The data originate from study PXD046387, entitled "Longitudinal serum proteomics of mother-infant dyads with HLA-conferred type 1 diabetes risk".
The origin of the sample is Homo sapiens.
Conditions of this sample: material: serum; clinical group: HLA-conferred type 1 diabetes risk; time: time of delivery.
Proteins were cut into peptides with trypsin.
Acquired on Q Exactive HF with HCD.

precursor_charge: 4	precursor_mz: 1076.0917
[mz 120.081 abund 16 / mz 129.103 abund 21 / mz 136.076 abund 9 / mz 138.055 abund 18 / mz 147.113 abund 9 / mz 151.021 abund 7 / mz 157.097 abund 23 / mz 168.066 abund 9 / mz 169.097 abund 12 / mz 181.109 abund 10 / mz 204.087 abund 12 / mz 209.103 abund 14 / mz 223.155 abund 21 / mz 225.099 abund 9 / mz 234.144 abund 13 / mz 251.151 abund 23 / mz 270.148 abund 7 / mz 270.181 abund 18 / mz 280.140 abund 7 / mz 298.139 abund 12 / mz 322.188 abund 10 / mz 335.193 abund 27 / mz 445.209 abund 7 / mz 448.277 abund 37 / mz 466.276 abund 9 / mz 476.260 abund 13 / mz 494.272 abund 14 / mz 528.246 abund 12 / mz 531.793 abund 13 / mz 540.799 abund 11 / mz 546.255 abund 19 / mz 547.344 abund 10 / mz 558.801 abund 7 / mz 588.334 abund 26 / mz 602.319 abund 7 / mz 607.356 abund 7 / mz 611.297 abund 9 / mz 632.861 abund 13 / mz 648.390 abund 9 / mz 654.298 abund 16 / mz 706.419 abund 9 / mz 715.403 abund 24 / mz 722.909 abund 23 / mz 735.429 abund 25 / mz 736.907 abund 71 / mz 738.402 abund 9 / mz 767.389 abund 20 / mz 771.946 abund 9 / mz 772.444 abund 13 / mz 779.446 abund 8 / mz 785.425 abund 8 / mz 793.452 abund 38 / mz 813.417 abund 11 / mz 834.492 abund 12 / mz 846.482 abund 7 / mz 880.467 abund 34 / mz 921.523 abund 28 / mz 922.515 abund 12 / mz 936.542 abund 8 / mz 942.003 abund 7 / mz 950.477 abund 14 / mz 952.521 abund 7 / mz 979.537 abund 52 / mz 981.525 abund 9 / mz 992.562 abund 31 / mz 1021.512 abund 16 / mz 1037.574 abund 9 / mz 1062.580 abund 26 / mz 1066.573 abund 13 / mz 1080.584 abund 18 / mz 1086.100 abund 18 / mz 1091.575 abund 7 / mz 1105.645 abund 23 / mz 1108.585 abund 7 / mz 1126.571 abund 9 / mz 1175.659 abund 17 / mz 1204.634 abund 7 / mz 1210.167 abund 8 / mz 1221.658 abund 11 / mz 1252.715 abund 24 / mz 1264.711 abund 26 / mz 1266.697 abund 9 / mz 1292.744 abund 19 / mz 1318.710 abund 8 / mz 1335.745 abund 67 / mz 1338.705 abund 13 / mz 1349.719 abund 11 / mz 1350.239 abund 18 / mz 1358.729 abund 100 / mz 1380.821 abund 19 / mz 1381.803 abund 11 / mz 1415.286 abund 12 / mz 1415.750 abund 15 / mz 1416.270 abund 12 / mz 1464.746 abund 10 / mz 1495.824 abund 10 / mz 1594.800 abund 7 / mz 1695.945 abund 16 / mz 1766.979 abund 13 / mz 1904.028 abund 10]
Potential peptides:
- (carb)-LLSHC(cam)LLVTLAAHLPAEFTPAVHASLDKFLASVSTVLTSK | 0.85
Modified residues: carbamylation on the N-terminus and carbamidomethylation on C5
Calculated mass: 4300.3294 Da
Error: +1.9 ppm
Explained intensity: 73%
Protein match: Hemoglobin subunit alpha (HBA1, P69905)
Protein positions: 101-140
Organism: Homo sapiens
Measured neutral mass: 4300.338 Da
Matched peaks: imm F = 120.081, a1 = 129.103, y1 = 147.113, b1 = 157.097, PA internal = 169.097, AH-CO internal = 181.109, AH internal = 209.103, HL-CO internal = 223.155, SH internal = 225.099, y2 = 234.144, HL internal = 251.151, b2 = 270.181, AAH internal = 280.140, PAE internal = 298.139, AHL internal = 322.188, y3 = 335.193, PAEF internal = 445.209, y4 = 448.277, a4 = 466.276, b4-H2O = 476.260, b4 = 494.272, b9-H2O^2 = 531.793, b9^2 = 540.799, PAEFT internal = 546.255, y5 = 547.344, b10-H2O^2 = 588.334, b11^2 = 632.861, y6 = 648.390, b5 = 654.298, y7 = 735.429, b13^2 = 736.907, b6 = 767.389, b14^2 = 793.452, y8 = 834.492, b7 = 880.467, y9 = 921.523, b17^2 = 942.003, y18^2 = 952.521, b8 = 979.537, y10 = 992.562, y20^2 = 1037.574, b9-H2O = 1062.580, b9 = 1080.584, y21^2 = 1086.100, y11 = 1105.645, b10-H2O = 1175.659, y23^2 = 1210.167, y12 = 1252.715, b11 = 1264.711, b12 = 1335.745, y26-H2O^2 = 1349.719, y26-NH3^2 = 1350.239, y26^2 = 1358.729, y13 = 1380.821, y27^2 = 1415.286, y14 = 1495.824, y16 = 1695.945, y17 = 1766.979, y18 = 1904.028